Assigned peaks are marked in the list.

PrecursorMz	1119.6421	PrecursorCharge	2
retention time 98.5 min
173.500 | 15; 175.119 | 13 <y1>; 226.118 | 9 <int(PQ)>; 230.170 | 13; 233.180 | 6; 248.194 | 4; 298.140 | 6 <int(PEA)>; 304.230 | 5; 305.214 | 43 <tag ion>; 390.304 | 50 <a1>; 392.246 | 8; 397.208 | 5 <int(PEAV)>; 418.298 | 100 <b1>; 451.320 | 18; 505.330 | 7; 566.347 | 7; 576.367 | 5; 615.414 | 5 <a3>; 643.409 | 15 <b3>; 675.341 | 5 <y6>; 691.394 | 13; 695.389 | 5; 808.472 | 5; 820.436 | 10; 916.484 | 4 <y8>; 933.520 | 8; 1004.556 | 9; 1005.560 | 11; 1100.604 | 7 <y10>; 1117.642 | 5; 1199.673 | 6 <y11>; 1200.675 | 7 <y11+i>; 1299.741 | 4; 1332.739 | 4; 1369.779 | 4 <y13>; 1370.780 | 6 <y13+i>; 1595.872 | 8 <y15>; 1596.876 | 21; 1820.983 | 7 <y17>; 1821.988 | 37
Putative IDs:
1. [TMTpro]-LPQPEAVVALLQGVQTDR: fairly confident, 90%
Modified residues: a TMTpro tag on the N-terminus
Calculated monoisotopic mass: 2237.2704 Da
Bonds covered: 8 of 17
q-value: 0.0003
Neutral mass: 2237.270 Da
Order not shown by the fragments: P2-Q3, P4-E5, A6-V7, A9-L10, L11-Q12, G13-D17
Looks chimeric with: [TMTpro]-SLADELALVDVLEDK[TMTpro], charge 2, m/z 1119.64; its peaks: y1 451.320; b2 505.330; y2 566.347; b3 576.367; b4 691.394; y3 695.389; y4 808.472; b5 820.436; b6 933.520; b7 1004.556; b8 1117.642

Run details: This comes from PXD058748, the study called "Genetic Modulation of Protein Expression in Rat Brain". In terms of species, the sample is from Rattus norvegicus. The digesting enzyme was trypsin. Run on Orbitrap Fusion, fragmented with HCD.